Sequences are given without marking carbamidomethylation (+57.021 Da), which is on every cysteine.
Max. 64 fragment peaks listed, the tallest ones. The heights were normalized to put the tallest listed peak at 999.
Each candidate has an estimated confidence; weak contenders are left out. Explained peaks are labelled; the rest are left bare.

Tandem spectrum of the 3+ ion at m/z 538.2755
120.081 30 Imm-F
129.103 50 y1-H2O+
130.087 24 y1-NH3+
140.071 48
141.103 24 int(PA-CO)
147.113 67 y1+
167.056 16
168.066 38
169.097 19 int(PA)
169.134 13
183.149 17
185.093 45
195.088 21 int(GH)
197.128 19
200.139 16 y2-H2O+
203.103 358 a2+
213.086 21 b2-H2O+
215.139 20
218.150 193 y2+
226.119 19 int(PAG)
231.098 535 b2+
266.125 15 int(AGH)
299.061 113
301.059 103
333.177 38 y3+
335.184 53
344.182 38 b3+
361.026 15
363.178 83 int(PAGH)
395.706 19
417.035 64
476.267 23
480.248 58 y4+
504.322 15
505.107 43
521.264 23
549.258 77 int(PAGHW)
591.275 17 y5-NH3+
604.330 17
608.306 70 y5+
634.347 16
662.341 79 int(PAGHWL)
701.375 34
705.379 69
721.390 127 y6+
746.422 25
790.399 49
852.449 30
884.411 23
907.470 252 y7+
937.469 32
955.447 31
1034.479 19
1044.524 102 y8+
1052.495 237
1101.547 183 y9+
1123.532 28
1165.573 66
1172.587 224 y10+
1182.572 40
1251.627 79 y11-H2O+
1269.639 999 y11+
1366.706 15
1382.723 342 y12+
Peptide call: TELPAGHWLQFDAK (prob. 0.99)
Mods: none | Precursor error: +0.1 ppm | Bonds covered: 12 of 13 | Order taken from the database: T1-E2

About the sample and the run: The study's record names Spodoptera frugiperda and Trichoplusia ni. Experimental condition: strain: High Five; material: cells; extract: tryptic peptides, high pH reversed-phase prefractionated; method: MaxQuant Andromeda peak list, HCD FTMS. The protein sample was treated with trypsin for digestion. Peaks come from MaxQuant's processed lists, in which most multiply charged fragments are given as 1+.